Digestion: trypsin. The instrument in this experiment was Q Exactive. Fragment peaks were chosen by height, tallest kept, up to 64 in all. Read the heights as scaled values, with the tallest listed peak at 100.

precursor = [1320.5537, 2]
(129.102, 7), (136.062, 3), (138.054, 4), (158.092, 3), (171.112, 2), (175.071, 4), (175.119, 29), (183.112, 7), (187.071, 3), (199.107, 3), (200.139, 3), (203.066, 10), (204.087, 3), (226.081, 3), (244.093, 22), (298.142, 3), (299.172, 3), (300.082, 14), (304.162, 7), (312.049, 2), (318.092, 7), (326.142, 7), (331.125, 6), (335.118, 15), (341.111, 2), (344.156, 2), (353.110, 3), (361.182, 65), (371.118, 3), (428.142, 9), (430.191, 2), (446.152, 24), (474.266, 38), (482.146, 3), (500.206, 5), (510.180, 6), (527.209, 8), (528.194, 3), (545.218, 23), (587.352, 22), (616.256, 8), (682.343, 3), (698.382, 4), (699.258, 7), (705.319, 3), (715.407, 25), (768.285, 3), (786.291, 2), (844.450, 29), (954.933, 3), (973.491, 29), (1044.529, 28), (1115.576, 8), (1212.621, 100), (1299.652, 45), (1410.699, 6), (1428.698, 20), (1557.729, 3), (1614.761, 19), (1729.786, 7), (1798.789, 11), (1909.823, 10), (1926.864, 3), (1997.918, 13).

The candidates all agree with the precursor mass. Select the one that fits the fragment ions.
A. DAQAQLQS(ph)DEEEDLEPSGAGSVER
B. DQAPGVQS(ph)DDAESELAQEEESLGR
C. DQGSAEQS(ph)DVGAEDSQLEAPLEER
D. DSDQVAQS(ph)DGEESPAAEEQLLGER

D (DSDQVAQS(ph)DGEESPAAEEQLLGER). b and y ions that find a matching peak: 3 for A, 2 for B, 3 for C and 21 for D.

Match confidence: high
Peak annotations: 158.092 (y1-NH3) | 171.112 (int VA) | 175.071 (a2) | 175.119 (y1) | 187.071 (int GE) | 203.066 (b2) | 244.093 (int DQ) | 299.172 (int QVA) | 300.082 (b3-H2O) | 304.162 (y2) | 318.092 (b3) | 331.125 (int SDQ) | 344.156 (y3-NH3) | 361.182 (y3) | 428.142 (b4-H2O) | 430.191 (int SDQV) | 446.152 (b4) | 474.266 (y4) | 527.209 (b5-H2O) | 528.194 (b5-NH3) | 545.218 (b5) | 587.352 (y5) | 616.256 (b6) | 698.382 (y6-NH3) | 715.407 (y6) | 844.450 (y7) | 973.491 (y8) | 1044.529 (y9) | 1115.576 (y10) | 1212.621 (y11) | 1299.652 (y12) | 1410.699 (y13-H2O) | 1428.698 (y13) | 1557.729 (y14) | 1614.761 (y15) | 1729.786 (y16) | 1798.789 (y17-H3PO4) | 1926.864 (y18-H3PO4) | 1997.918 (y19-H3PO4)